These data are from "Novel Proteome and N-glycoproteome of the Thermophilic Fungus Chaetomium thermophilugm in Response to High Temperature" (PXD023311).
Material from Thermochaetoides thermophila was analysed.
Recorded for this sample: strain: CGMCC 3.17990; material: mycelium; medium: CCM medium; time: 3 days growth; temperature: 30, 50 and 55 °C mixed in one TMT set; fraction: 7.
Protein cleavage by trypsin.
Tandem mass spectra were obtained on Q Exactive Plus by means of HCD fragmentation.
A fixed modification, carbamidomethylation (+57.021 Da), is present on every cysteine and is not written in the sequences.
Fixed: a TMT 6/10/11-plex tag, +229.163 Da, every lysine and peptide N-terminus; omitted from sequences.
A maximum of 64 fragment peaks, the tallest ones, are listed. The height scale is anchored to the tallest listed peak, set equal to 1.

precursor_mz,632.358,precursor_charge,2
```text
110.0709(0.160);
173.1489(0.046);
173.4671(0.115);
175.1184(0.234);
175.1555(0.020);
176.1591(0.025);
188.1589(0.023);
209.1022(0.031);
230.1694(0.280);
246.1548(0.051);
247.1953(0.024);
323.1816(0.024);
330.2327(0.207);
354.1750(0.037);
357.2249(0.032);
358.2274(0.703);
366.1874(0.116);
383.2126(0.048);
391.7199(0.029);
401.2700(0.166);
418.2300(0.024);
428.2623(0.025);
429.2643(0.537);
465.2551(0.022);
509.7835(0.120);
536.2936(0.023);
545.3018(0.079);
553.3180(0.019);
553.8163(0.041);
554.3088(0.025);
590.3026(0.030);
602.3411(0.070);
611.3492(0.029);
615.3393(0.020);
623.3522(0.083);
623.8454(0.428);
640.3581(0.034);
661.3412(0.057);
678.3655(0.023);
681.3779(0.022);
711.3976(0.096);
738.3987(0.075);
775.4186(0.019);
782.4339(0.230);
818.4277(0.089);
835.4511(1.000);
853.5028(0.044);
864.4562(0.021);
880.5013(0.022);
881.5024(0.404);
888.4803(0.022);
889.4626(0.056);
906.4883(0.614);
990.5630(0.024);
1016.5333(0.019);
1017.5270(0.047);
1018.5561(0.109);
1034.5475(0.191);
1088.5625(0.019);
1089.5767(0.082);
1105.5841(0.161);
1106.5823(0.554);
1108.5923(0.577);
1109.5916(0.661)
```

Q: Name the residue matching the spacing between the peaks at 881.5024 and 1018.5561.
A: Observed difference: 137.0537. Matching residue: histidine (H). Residue mass: 137.0589.

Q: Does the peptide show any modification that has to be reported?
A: No reportable modification.

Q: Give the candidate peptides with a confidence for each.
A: QAPGGAAVHAR
Confidence: very high

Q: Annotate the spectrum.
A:
- 175.1184: y1+ +R
- 246.1548: y2+ +A
- 383.2126: y3+ +H
- 553.3180: y5+ +AV
- 681.3779: y7+ +GA
- 738.3987: y8+ +G
- 835.4511: y9+ +P
- 418.2300: y9++
- 906.4883: y10+ +A
- 358.2274: b1+ +Q
- 429.2643: b2+ +A
- 640.3581: b5+ +PGG
- 711.3976: b6+ +A
- 782.4339: b7+ +A
- 881.5024: b8+ +V
- 1018.5561: b9+ +H
- 509.7835: b9++
- 545.3018: b10++ +A
- 366.1874: y3-NH3+
- 465.2551: y4-NH3+
- 536.2936: y5-NH3+
- 818.4277: y9-NH3+
- 889.4626: y10-NH3+
- 330.2327: a1+
- 401.2700: a2+
- 853.5028: a8+
- 990.5630: a9+
- 623.3522: precursor-H2O++
- 623.8454: precursor-NH3++
- 209.1022: int. HA
- 354.1750: int. PGGAA
- 110.0709: immonium H
- 230.1694: tag ion